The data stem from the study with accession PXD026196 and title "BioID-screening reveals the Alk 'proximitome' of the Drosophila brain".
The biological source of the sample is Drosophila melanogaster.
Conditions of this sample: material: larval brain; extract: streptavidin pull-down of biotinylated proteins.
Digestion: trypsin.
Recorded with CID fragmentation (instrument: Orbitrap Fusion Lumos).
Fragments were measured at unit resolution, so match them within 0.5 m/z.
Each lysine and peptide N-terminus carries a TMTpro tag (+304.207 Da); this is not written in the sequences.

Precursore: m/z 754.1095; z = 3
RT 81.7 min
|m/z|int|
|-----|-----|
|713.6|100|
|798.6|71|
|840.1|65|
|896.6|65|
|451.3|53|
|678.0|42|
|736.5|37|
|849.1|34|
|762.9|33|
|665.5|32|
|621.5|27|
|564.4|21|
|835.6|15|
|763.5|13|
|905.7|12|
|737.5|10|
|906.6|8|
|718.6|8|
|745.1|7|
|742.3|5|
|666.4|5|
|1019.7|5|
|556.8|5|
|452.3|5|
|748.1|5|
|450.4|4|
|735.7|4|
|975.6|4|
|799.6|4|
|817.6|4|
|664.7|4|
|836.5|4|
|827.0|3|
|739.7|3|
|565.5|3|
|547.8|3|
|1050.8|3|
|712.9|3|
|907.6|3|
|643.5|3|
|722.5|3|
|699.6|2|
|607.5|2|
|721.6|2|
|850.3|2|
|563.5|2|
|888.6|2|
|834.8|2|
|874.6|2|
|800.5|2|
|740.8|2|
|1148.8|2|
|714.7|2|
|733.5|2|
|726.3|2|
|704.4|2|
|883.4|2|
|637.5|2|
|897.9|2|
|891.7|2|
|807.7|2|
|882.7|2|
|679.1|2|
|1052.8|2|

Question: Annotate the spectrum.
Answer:
y1 +K 451.3
y2 +L 564.4
y3 +T 665.5
y4 +A 736.5
y5 +V 835.6
y6 +A 906.6
y7 +L 1019.7
y8 +E 1148.8
b5 874.6
b6 +T 975.6
b7(2+) +H 556.8
b8(2+) +E 621.5
b9(2+) +L 678.0
b10(2+) +A 713.6
b11(2+) +V 762.9
b12(2+) +A 798.6
b13(2+) +T 849.1
b14(2+) +L 905.7
y4-H2O 718.6
y5-H2O 817.6
y6-H2O 888.6
b13-H2O(2+) 840.1
b14-H2O(2+) 896.6
y1 isotope 452.3
y2 isotope 565.5
y3 isotope 666.4
y4 isotope 737.5
y5 isotope 836.5
y6 isotope 907.6

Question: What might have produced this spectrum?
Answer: NLENVTHELAVATLK (very strong, 99%)